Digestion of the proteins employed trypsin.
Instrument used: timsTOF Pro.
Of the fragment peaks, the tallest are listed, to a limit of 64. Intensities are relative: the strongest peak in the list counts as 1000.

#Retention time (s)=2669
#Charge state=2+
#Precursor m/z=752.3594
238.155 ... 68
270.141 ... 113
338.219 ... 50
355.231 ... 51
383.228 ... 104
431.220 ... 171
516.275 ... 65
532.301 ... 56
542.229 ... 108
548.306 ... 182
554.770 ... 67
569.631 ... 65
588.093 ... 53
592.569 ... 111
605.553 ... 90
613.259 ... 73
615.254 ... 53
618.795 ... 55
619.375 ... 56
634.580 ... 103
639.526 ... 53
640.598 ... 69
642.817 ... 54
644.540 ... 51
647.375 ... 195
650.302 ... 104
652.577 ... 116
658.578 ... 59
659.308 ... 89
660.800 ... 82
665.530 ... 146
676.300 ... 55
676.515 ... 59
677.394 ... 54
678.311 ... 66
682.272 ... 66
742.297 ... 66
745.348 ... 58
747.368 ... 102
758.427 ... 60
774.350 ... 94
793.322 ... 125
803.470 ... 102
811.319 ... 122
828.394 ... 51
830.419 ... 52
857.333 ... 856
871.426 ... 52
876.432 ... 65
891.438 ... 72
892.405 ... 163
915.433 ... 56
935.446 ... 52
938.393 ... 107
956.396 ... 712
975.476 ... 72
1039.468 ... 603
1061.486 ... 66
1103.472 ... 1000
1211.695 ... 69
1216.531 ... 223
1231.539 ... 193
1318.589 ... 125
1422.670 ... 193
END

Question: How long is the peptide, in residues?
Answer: Residue count: 13.

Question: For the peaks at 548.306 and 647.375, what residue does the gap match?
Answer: The peaks are 99.069 apart, matching valine (V) with residue mass 99.068.

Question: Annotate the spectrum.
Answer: y_4 = 542.23 | y_5 +A = 613.26 | y_6 +E = 742.30 | y_7 +D = 857.33 | y_8 +V = 956.40 | y_9 +F = 1103.47 | y_11^2 +TI = 659.31 | b_5 = 548.31 | b_6 +V = 647.38 | b_8 +DE = 891.44 | y_6-CH4SO = 678.31 | y_8-CH4SO = 892.41 | y_8-H2O = 938.39 | y_9-CH4SO = 1039.47 | y_11-H2O^2 = 650.30 | b_3-H2O = 270.14 | b_4-H2O = 383.23 | a_6 = 619.38

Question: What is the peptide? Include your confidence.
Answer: VSTIFVDEAM[Oxidation]TM[Oxidation]K [near certain, 99%]

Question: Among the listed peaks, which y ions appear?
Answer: y4, y5, y6, y7, y8, y9 and y11.

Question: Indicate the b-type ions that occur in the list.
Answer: b5, b6 and b8.

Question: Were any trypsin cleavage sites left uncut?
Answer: Missed sites: 0.

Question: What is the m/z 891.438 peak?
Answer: Ion: b_8. m/z: 891.438. Corresponds to the first 8 residues (VSTIFVDE), charge 1+.